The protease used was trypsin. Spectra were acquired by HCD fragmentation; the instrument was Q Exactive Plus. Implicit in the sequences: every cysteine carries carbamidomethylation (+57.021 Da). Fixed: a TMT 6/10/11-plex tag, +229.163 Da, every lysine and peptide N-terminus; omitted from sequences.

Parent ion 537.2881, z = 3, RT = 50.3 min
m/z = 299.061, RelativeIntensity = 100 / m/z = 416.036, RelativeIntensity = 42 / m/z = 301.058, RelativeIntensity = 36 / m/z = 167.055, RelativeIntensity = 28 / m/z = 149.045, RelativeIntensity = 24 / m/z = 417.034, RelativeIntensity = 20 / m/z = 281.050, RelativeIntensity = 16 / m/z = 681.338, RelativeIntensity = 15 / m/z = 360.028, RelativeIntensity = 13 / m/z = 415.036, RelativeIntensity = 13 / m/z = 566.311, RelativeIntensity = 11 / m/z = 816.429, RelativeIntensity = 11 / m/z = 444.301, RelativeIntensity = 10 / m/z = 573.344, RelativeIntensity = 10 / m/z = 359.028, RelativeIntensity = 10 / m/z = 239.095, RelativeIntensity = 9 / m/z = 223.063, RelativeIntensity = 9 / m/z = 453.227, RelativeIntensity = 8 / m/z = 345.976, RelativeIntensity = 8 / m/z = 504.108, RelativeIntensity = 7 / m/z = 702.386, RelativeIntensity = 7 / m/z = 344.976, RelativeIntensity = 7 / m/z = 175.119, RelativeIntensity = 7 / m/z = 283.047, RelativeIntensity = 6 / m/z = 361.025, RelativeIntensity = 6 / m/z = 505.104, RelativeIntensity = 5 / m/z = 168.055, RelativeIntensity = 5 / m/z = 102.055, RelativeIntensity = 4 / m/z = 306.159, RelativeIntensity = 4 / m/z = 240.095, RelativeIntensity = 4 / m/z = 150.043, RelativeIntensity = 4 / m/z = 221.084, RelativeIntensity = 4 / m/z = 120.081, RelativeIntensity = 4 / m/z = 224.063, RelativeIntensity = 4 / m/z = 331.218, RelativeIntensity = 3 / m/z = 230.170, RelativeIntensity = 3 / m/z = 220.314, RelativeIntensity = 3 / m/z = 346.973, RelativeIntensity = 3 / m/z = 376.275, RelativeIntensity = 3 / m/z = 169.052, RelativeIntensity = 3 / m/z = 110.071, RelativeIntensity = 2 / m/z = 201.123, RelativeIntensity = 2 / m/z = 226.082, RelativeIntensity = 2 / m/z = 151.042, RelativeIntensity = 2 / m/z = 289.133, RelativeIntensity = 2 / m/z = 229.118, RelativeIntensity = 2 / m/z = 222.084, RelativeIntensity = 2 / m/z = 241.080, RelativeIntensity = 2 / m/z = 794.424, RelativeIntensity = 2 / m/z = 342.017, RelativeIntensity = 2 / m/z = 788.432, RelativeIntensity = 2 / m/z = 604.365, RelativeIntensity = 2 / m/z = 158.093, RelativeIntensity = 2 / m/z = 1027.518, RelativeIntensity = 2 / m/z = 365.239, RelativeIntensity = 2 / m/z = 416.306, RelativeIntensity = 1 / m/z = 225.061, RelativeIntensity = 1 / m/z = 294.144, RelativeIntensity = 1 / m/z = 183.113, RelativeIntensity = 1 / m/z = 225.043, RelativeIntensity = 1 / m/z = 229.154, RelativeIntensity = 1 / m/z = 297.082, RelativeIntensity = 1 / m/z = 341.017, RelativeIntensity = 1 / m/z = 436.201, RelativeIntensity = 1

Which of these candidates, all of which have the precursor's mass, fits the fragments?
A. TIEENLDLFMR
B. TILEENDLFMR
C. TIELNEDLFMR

Answer: A
In terms of matched b and y ions, the counts are 11 for A, 7 for B and 8 for C.

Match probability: 99%
Peak assignments: 175.119 [y1], 306.159 [y2], 453.227 [y3], 566.311 [y4], 681.338 [y5], 794.424 [y6], 331.218 [b1], 444.301 [b2], 573.344 [b3], 702.386 [b4], 816.429 [b5], 158.093 [y1-NH3], 289.133 [y2-NH3], 436.201 [y3-NH3], 1027.518 [b7-NH3], 416.306 [a2], 788.432 [a5], 102.055 [immonium E], 120.081 [immonium F], 230.170 [intact tag]